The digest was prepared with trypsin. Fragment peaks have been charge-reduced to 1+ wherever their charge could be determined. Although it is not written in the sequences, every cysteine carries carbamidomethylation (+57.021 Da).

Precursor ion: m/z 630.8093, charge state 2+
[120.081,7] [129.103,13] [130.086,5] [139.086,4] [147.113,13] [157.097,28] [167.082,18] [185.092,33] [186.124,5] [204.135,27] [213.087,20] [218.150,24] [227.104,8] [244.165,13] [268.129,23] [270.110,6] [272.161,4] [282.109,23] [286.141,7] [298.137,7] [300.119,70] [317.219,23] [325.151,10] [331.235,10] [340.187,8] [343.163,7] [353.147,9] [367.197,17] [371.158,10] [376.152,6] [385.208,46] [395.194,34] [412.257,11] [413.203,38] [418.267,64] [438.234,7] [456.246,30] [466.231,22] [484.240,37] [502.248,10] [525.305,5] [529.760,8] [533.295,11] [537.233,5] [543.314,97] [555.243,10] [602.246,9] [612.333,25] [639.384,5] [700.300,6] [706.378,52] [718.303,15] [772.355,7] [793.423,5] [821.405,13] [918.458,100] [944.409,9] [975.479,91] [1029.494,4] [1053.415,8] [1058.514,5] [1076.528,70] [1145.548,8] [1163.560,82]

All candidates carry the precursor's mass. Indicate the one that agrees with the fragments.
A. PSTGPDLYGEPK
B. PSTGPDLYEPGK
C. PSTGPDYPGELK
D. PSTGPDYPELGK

D

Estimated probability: 0.99
Fragment ions: y1-H2O = 129.103, y1-NH3 = 130.086, y1 = 147.113, a2 = 157.097, b2-H2O = 167.082, b2 = 185.092, y2-H2O = 186.124, y2 = 204.135, int PD = 213.087, int PE = 227.104, b3-H2O = 268.129, int GPD = 270.110, b3 = 286.141, y3 = 317.219, b4-H2O = 325.151, int PEL = 340.187, b4 = 343.163, int TGPD = 371.158, int PDY = 376.152, y5-H2O = 525.305, y10-H2O++ = 529.760, b6-H2O = 537.233, y5 = 543.314, b6 = 555.243, int PDYPE = 602.246, b7-H2O = 700.300, y6 = 706.378, b7 = 718.303, y7 = 821.405, y8 = 918.458, b9 = 944.409, y9 = 975.479, y10-H2O = 1058.514, y10 = 1076.528, y11-H2O = 1145.548, y11 = 1163.560